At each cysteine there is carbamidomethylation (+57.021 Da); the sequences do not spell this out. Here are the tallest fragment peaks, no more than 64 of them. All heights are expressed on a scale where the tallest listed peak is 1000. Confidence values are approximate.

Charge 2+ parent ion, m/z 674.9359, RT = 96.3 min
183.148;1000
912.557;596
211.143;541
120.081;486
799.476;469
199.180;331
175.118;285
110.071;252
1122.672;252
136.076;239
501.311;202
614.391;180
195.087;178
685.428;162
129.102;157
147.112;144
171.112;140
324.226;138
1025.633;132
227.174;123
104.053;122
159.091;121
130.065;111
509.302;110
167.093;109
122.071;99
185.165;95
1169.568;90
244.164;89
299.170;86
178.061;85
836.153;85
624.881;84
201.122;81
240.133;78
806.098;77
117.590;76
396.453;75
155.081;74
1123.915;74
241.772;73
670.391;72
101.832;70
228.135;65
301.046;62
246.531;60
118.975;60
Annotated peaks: 175.118 y1 | 501.311 y5 | 614.391 y6 | 685.428 y7 | 799.476 y8 | 912.557 y9 | 1025.633 y10 | 1122.672 y11 | 227.174 b2 | 324.226 b3 | 199.180 a2 | 299.170 LNA internal | 509.302 PILNA internal
Candidates, best first:
1. LIPILNALGVVAR, probability 0.99
Monoisotopic mass: 1347.8602 Da
Error: -2.2 ppm
Explained intensity: 37%
Bonds covered: 8 of 12
Protein: Trehalose synthase (treT, A0A0K2GH21)
Location: 51-63
Stretches of unproven order: G9-A12

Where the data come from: The sample is from Nitrospira moscoviensis. The sample was digested using trypsin. Spectra from Q Exactive.